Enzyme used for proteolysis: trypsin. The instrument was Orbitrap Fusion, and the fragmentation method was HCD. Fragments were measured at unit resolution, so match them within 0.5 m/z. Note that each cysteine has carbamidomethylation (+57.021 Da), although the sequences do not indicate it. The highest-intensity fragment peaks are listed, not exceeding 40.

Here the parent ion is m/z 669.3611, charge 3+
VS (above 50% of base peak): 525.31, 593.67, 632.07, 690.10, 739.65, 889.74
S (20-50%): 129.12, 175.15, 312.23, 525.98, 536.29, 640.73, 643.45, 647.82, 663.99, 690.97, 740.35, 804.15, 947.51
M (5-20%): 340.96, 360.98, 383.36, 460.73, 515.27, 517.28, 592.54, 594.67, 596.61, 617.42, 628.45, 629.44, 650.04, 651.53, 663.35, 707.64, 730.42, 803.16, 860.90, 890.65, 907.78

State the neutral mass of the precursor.
2005.061 Da, from (m/z − 1.00728) × 3.

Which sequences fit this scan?
LDGDKVVTEERIPLEHR (confident, 99%)

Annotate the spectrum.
{"175.15": "y1", "312.23": "y2", "460.73": "y7^2 or y11^3", "525.31": "y8^2", "536.29": "y4-H2O or y13^3", "593.67": "y15^3", "628.45": "b6", "640.73": "y10^2", "651.53": "y5", "663.35": "prec-H2O^3", "690.10": "y11^2", "730.42": "y12-H2O^2", "739.65": "y12^2", "860.90": "y14^2", "889.74": "y15^2", "907.78": "b16-H2O^2"}

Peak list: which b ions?
b6.